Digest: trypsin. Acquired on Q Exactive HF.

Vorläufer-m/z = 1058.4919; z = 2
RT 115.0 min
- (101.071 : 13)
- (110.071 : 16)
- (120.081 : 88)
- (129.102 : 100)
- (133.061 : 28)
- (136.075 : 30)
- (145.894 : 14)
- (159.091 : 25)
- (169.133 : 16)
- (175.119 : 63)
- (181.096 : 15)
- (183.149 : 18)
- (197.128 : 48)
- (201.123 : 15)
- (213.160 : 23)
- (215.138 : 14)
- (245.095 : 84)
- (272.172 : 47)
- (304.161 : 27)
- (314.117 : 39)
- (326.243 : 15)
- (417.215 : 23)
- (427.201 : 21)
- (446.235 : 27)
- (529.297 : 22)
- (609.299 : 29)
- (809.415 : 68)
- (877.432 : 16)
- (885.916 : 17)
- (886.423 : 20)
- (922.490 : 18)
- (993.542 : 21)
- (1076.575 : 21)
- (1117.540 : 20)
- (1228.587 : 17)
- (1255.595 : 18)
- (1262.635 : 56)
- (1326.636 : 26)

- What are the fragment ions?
  175.119: y1
304.161: y2
446.235: y4
609.299: y5
809.415: y7
922.490: y8
993.542: y9
1255.595: y11
1326.636: y12
885.916: y16^2+
1076.575: y10-CH4SO
1262.635: y12-CH4SO
101.071: imm Q
136.075: imm Y
886.423: y16^2+ isotope

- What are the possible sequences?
  (pyro)-QYAPM(ox)SIADM(ox)ALSLYAAER (0.99)